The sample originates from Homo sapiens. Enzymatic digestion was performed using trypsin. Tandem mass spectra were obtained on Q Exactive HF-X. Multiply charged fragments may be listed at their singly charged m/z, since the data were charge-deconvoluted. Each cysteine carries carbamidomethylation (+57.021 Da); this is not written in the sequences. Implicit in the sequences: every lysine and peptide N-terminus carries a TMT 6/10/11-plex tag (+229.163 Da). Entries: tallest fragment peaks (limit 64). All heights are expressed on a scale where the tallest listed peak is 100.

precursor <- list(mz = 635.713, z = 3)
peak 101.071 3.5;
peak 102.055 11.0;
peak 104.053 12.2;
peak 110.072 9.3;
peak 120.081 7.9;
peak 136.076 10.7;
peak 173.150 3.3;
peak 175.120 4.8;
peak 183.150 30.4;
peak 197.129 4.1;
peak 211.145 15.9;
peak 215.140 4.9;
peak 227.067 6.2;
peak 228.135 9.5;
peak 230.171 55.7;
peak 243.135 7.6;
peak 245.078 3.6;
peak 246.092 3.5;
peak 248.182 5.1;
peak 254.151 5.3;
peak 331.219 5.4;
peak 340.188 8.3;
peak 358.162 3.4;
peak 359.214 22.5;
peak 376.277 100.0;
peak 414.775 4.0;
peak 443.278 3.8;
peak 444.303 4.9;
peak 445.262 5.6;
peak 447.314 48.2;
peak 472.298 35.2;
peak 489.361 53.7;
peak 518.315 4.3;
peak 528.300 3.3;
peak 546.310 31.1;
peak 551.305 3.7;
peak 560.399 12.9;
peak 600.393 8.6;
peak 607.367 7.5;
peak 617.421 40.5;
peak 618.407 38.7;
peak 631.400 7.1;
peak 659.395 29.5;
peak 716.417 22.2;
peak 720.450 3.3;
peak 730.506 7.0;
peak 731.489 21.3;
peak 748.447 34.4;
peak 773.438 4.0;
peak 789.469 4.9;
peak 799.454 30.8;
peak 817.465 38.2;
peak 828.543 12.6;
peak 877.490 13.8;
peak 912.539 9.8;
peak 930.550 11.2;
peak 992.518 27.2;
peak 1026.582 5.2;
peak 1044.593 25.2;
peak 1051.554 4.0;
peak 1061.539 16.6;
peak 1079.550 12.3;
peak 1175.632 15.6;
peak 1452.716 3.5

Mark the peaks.
376.277 [y1], 447.314 [y2], 560.399 [y3], 617.421 [y4], 730.506 [y5], 331.219 [b1], 445.262 [b2], 546.310 [b3], 659.395 [b4], 716.417 [b5], 817.465 [b6], 930.550 [b7], 1044.593 [b8], 1175.632 [b9], 600.393 [y4-NH3], 528.300 [b3-H2O], 799.454 [b6-H2O], 912.539 [b7-H2O], 1026.582 [b8-H2O], 518.315 [a3], 631.400 [a4], 789.469 [a6], 197.129 [internal TI-H2O], 215.140 [internal TI], 228.135 [internal LN], 246.092 [internal NM], 104.053 [imm(M)], 230.171 [intact tag]

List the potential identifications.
{"TNTIGTLNMLGLAK": "99%"}

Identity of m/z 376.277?
m/z 376.277 is assigned as y1, that is, the last residue (K), charge 1+.